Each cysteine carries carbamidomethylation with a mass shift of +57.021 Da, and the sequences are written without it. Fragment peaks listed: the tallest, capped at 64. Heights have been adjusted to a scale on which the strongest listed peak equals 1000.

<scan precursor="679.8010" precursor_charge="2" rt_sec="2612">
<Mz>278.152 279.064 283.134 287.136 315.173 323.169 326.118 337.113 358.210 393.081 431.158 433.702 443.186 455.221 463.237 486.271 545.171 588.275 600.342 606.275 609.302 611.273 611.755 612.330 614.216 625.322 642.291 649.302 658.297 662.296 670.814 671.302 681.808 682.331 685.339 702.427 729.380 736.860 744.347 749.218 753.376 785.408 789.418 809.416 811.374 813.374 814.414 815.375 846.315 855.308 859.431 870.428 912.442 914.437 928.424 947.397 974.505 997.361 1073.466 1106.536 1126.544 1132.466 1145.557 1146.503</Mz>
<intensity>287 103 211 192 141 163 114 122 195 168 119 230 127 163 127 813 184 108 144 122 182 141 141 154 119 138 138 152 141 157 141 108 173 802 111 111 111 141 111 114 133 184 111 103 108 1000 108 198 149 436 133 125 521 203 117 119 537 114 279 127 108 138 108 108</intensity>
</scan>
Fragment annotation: y5 = 625.322, y6 +G = 682.331, y7 +M = 813.374, y8 +V = 912.442, b4 = 287.136, y12-H2O(2+) = 642.291, prec-NH3(2+) = 671.302
Top candidate: GGATCVMGGMVYR
Estimated confidence: 0.90
Precursor error: -4.9 ppm; Bond coverage: 5 of 12; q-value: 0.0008; Order not shown by the fragments: G1-T4, G9-R13

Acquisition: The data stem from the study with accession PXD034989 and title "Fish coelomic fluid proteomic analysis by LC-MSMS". The enzyme used for digestion was trypsin. The peptides were measured on timsTOF Pro.